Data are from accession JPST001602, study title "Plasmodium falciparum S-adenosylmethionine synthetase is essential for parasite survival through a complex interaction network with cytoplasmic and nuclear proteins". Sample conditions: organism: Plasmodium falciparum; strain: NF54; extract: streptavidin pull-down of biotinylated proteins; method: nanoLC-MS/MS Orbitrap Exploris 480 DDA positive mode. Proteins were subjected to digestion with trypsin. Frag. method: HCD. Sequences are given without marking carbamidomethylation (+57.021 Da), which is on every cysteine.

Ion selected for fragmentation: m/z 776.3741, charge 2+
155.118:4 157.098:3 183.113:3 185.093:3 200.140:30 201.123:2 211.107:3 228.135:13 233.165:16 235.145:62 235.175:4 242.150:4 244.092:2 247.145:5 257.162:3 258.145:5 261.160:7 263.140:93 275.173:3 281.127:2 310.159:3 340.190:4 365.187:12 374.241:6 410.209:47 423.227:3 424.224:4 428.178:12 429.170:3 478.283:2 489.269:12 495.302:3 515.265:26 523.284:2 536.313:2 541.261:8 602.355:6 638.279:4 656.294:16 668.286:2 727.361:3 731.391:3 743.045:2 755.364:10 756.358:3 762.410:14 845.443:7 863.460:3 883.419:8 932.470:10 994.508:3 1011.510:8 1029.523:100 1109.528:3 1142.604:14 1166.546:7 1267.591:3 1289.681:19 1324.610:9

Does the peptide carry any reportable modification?
No modification to report.

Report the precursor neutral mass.
The expression (m/z − 1.00728) × 2 evaluates to 1550.734 Da.

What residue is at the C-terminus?
It is lysine (K).

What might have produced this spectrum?
* NLGTGDMTPELFEK - secure, 99%

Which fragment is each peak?
423.227 -> y3; 536.313 -> y4; 762.410 -> y6; 863.460 -> y7; 994.508 -> y8; 1109.528 -> y9; 1166.546 -> y10; 1267.591 -> y11; 1324.610 -> y12; 228.135 -> b2; 258.145 -> y2-H2O; 845.443 -> y7-H2O; 211.107 -> b2-NH3; 200.140 -> a2; 257.162 -> a3
Further peaks fit a co-eluting peptide: YVFLPSNEIDVQK/2 at m/z 776.41, with 263.140 -> b2; 275.173 -> y2; 374.241 -> y3; 410.209 -> b3; 489.269 -> y4; 602.355 -> y5; 932.470 -> y8; 1029.523 -> y9; 1289.681 -> y11